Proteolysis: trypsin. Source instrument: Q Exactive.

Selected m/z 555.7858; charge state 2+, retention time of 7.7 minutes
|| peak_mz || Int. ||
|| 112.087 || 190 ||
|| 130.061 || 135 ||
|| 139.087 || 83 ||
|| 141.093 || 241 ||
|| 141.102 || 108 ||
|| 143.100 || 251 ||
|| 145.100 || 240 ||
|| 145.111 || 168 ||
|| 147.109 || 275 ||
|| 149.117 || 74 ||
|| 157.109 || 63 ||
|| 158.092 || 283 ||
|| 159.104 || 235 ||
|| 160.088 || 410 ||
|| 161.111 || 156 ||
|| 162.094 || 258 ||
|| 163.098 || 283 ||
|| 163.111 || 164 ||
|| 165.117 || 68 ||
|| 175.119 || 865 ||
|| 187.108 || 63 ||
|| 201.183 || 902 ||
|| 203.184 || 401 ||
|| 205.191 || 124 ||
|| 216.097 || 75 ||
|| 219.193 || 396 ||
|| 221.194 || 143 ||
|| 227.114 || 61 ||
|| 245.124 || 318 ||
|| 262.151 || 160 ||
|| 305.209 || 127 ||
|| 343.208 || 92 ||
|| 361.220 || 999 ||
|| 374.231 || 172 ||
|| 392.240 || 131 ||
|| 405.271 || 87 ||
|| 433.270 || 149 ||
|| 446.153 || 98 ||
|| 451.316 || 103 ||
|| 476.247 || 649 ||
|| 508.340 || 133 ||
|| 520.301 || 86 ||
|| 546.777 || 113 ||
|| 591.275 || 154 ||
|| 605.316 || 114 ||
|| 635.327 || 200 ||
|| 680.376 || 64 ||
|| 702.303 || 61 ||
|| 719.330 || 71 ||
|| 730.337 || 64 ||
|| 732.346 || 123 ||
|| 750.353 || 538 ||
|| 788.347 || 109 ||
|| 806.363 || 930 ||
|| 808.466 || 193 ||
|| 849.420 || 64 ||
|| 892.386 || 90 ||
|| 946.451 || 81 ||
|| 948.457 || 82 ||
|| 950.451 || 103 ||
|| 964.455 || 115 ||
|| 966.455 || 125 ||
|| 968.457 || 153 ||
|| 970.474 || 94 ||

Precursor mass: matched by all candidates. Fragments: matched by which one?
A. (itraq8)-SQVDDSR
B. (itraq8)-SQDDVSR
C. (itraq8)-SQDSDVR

Choice B, (itraq8)-SQDDVSR. Series b and y, matched ions: 7 for A, 11 for B and 7 for C.

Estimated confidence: firm
Fragment annotation:
| m/z | ion |
|---|---|
| 361.220 | y3+ |
| 175.119 | y1+ |
| 476.247 | y4+ |
| 750.353 | b4+ |
| 245.124 | y2-NH3+ |
| 158.092 | y1-NH3+ |
| 635.327 | b3+ |
| 112.087 | imm. R-NH3 |
| 262.151 | y2+ |
| 591.275 | y5+ |
| 392.240 | b1+ |
| 305.209 | intact tag |
| 732.346 | b4-H2O+ |
| 546.777 | p-H2O++ |
| 343.208 | y3-H2O+ |
| 520.301 | b2+ |
| 719.330 | y6+ |
| 849.420 | b5+ |
| 157.109 | y1-H2O+ |
| 702.303 | y6-NH3+ |